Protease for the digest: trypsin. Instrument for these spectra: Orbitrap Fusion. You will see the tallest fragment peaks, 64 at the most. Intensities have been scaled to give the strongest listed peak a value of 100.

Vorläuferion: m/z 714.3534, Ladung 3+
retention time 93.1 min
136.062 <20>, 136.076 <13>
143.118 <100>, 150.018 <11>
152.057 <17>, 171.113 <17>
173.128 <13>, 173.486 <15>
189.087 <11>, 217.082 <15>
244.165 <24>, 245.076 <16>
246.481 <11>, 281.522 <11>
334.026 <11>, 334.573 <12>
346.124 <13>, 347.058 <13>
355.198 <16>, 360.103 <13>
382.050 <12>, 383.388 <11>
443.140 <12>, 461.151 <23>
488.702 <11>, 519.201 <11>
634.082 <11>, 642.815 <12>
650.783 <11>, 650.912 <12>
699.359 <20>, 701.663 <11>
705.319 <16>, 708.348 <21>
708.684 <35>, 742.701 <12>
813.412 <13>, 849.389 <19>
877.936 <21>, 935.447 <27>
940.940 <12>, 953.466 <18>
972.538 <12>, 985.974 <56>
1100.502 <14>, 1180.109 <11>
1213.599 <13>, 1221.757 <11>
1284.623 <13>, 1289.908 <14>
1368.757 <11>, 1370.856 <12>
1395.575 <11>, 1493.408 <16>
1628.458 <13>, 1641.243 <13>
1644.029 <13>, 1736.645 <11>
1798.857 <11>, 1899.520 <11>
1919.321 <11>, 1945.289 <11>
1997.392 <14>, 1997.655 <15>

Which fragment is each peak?
- 244.165: y2 +PK
- 953.466: y8
- 1100.502: y9 +M(ox)
- 1284.623: y11 +AL
- 642.815: y11^2+
- 699.359: y12^2+ +L
- 813.412: y14^2+ +DI
- 877.936: y15^2+ +E
- 935.447: y16^2+ +D
- 985.974: y17^2+ +T
- 171.113: b2 +GI
- 355.198: y3-17
- 940.940: b17-17^2+
- 143.118: a2
- 708.348: prec-18^3+
- 189.087: int. TD-28
- 217.082: int. TD
- 245.076: int. DE
- 346.124: int. TDE
- 360.103: int. DED
- 461.151: int. TDED
- 708.684: prec-18^3+ isotope

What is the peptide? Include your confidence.
GITDEDILALM(ox)SDELHQPK - confident, 99%

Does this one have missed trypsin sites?
None were missed.

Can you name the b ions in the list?
b2.

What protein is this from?
2-isopropylmalate synthase (CHLRE_06g258733v5, A0A2K3DMI3), residues 493 to 511.